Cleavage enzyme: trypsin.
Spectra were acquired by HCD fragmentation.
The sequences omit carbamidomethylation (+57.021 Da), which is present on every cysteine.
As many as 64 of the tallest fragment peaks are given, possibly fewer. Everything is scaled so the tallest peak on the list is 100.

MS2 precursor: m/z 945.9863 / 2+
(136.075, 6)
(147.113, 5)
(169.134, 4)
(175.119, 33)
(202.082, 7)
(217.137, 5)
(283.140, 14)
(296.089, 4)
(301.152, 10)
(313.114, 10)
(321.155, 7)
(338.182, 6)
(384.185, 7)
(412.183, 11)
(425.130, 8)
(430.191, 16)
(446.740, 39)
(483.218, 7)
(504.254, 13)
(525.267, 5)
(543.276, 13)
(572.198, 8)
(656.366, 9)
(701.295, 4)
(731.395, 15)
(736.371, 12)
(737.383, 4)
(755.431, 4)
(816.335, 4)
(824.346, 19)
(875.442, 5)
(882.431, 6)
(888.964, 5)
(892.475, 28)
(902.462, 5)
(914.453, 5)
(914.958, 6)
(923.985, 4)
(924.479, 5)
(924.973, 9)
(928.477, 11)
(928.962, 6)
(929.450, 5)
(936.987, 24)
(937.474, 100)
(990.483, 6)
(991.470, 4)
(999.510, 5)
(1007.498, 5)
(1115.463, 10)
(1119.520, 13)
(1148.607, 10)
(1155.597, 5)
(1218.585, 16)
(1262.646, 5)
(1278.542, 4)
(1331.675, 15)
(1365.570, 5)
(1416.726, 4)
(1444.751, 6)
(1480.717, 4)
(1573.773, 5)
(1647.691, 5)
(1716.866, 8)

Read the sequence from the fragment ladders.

The uncharged mass of the precursor at m/z 945.9863 (2+) is 1889.958 Da.

Start at 19.018 (water plus a proton) and follow the y series from the C-terminus:
y1 175.119: +156.101 = R
y2 338.182: +163.063 = Y
y ion 736.371: +398.189 = a gap, left open
y ion 892.475: +156.104 = R
y ion 1007.498: +115.023 = D
The gap from the last y ion to the whole peptide (MH+) is 883.47, which corresponds to a gap, left open

b ladder (N-terminus first), start = proton (1.007):
b2 202.082: +201.075 = a gap that could be N + S
b3 301.152: +99.070 = V
b4 430.191: +129.039 = E
b5 543.276: +113.085 = L/I
b6 656.366: +113.090 = L/I
b7 755.431: +99.065 = V
b9 999.510: +244.079 = a gap that could be D + E, or M(+15.99) + P
b10 1155.597: +156.087 = R
b ion 1716.866: +561.269 = a gap, left open
From the end of the b ladder to the whole peptide (MH+, less water): 156.09 = R

Given the precursor mass, the b ion at 755.431 and the y ion at 1007.498 break bonds that are 129.04 apart: E

The steps fix {201.075}VELLVEDR{398.189}YR, where a mass stands for residues that they leave open. Read L as L or I.

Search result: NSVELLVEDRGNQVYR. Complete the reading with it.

201.075 = NS (calculated 201.075)
398.189 = GNQV (calculated 398.191)
Whole peptide: calculated 1889.960 Da, measured 1889.958.

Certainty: near certain, 99%
Peak assignments: imm Y (136.075); y1 (175.119); b2 (202.082); b3-H2O (283.140); b3 (301.152); y2-NH3 (321.155); y2 (338.182); b4-H2O (412.183); b4 (430.191); y8^2+ (504.254); b5-H2O (525.267); b5 (543.276); b6 (656.366); y12^2+ (731.395); y6 (736.371); b7 (755.431); y7-NH3 (875.442); y15^2+ (888.964); y7 (892.475); prec-H2O^2+ (936.987); prec-NH3^2+ (937.474); y8-NH3 (990.483); b9 (999.510); y8 (1007.498); y9-NH3 (1119.520); b10 (1155.597); y10-NH3 (1218.585); y11-NH3 (1331.675); y12-NH3 (1444.751); y13-NH3 (1573.773); b15 (1716.866)